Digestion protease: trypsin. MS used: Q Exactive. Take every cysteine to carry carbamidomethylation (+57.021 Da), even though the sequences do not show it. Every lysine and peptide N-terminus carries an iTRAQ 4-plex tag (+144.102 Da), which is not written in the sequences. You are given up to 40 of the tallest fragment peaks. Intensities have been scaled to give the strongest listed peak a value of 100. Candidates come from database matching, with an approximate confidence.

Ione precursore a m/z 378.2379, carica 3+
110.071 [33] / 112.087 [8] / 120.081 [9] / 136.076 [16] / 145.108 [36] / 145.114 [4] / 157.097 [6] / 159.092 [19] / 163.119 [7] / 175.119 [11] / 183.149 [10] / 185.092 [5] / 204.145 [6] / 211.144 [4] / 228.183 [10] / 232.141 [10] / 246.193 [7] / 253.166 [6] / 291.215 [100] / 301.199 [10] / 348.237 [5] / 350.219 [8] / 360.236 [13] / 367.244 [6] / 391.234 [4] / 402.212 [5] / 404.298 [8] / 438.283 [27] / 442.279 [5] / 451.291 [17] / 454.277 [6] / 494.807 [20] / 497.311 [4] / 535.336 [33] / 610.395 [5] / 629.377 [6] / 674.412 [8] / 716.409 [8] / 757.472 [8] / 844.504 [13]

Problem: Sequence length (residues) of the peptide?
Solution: The peptide has 7 residues.

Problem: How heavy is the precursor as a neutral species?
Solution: The m/z less the proton mass (1.00728), all multiplied by 3, is 1131.692 Da.

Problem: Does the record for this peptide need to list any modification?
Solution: No, there is none to report.

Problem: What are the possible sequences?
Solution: SPLRPFK (prob. 0.90)

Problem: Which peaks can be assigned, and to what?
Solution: imm. R-17 112.087 | imm. F 120.081 | tag ion 145.108 | PL-28 internal 183.149 | a1 204.145 | PL internal 211.144 | b1 232.141 | y1 291.215 | a2 301.199 | PLR internal 367.244 | y2 438.283 | b3 442.279 | y6^2 451.291 | y3 535.336 | y4-17 674.412

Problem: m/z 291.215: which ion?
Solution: m/z 291.215 corresponds to y1, i.e. the last residue (K), charge 1+.

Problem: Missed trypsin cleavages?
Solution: Zero missed sites.

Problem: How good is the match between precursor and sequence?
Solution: The theoretical m/z is 378.2409, which gives an error of -7.9 ppm.